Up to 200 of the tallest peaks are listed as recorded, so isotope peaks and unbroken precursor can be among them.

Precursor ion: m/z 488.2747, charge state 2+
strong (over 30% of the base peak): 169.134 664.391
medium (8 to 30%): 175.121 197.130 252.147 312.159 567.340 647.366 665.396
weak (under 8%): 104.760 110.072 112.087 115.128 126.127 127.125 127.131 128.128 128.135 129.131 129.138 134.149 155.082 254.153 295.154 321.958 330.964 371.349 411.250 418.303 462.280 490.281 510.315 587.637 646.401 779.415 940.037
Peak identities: 175.121 y1, 411.250 y3, 510.315 y4, 567.340 y5, 664.391 y6, 779.415 y7, 197.130 b2, 312.159 b3, 295.154 y2-17, 647.366 y6-17, 169.134 a2, 155.082 internal PG, 254.153 internal PGV, 490.281 internal PGVVH, 110.072 imm. H, 112.087 imm. R-17, 665.396 y6 M+1
Interpretation: PVDPGVVHR
How sure: confident, 99%
Molecular formula: C43H70N14O12 | Calculated mass: 974.5298 Da | Matched intensity: 78% | Protein match: Tumor protein D54 (Tpd52l2, Q9CYZ2) | Neutral mass: 974.535 Da

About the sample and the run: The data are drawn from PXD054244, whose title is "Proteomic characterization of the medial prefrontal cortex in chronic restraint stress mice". The sample material stems from Mus musculus. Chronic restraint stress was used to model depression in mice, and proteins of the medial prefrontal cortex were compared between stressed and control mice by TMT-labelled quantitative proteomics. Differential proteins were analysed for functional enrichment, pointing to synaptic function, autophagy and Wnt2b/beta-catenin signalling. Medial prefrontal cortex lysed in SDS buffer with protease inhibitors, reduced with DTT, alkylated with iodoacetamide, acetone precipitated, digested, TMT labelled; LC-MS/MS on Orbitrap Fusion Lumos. The sample: material: medial prefrontal cortex. The digestion used trypsin. The spectra were recorded on Orbitrap Fusion Lumos.